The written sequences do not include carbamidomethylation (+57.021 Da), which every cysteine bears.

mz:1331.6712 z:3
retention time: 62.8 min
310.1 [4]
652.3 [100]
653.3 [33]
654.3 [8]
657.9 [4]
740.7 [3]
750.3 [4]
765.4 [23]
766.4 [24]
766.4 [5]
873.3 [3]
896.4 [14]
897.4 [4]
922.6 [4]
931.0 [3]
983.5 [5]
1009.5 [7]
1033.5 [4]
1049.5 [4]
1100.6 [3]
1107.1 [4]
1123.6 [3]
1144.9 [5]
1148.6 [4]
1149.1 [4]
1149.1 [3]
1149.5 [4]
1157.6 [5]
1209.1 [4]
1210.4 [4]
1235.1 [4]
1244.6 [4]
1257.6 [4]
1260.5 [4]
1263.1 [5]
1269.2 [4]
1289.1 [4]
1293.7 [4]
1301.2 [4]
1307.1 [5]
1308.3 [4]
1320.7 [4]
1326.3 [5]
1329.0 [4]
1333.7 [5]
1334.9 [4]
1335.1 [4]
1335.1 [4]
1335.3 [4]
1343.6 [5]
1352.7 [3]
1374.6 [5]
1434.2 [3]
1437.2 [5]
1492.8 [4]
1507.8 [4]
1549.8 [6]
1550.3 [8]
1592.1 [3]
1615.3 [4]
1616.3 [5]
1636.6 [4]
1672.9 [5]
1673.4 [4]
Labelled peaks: 652.3 (y5) | 653.3 (y5 iso1) | 765.4 (y6) | 896.4 (y7) | 1009.5 (y8) | 1157.6 (b25++) | 310.1 (y2) | 897.4 (y7 iso1) | 1507.8 (y13) | 1033.5 (b23++) | 1107.1 (y20++) | 873.3 (b9-H2O)
Best candidate: EM(ox)QSEAGAAGALHGALAAGAIATTFTASQGLLLMIPNMYK [good]
PTMs: oxidation on M2 | Theoretical neutral mass: 3991.9846 Da | Mass error: +1.8 ppm | Share of listed intensity explained: 46% | Cleavages seen: 9 of 39 | Protein match: Pyruvate dehydrogenase [NADP(+)], mitochondrial (PNO, Q94IN5) | Location: 124-163

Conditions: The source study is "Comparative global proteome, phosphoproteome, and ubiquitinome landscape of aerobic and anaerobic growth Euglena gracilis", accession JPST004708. Species of origin: Euglena gracilis. Euglena gracilis cells were grown aerobically in nitrogen-free medium and then shifted to sealed, dark, non-shaken anaerobic incubation for 2 days, to study metabolic adaptation to anoxia. Global proteome, phosphoproteome and ubiquitome were profiled with three biological replicates per condition; these runs are the ubiquitinome (K-GG enriched) set. Sample conditions: strain: NIES-48; material: cells; treatment: aerobic; medium: nitrogen-free modified Cramer-Myers medium pH 3.5; extract: K-epsilon-GG ubiquitin remnant peptide enrichment; method: timsTOF HT, 60 min gradient, DDA. Digestion: trypsin. MS2 resolution: low (0.5 m/z tolerance).